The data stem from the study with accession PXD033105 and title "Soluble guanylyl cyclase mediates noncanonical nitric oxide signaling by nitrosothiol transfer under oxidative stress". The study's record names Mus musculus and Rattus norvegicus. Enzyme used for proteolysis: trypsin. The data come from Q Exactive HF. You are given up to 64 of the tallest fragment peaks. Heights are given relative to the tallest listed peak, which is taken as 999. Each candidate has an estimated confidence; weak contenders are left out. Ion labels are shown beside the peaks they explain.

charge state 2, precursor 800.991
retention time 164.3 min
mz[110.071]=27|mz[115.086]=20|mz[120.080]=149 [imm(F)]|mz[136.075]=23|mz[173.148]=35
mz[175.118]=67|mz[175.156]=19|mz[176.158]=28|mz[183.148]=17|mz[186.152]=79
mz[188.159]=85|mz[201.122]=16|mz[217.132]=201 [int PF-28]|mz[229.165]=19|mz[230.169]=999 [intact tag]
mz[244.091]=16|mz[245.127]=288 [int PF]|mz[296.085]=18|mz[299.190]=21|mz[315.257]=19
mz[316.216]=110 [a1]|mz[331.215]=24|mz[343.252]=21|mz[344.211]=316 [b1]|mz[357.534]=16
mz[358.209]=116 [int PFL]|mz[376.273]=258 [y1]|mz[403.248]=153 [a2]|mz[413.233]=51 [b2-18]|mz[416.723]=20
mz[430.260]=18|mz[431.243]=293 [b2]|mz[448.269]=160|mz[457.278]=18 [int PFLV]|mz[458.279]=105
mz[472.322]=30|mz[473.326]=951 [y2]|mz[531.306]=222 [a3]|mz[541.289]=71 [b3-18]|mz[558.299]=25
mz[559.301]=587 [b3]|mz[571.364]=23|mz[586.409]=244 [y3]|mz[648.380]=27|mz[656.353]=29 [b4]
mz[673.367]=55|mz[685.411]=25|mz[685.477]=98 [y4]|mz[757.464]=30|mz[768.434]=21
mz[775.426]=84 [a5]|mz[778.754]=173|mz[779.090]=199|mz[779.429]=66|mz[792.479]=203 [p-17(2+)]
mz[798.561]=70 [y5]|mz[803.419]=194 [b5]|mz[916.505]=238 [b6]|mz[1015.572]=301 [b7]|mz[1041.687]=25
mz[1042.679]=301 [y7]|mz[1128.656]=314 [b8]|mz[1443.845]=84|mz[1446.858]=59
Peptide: [TMT6plex]-NSQPFLVLPK[TMT6plex]
Estimated confidence: secure, 99%
Close rivals: none
Mods: a TMT 6/10/11-plex tag on the N-terminus and a TMT 6/10/11-plex tag on K10
Elemental formula: C70[13C]8H127N15[15N]2O18
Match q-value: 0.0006
Protein match: Protein Niban 1 (Niban1, Q9ESN0)
Precursor neutral mass: 1599.967 Da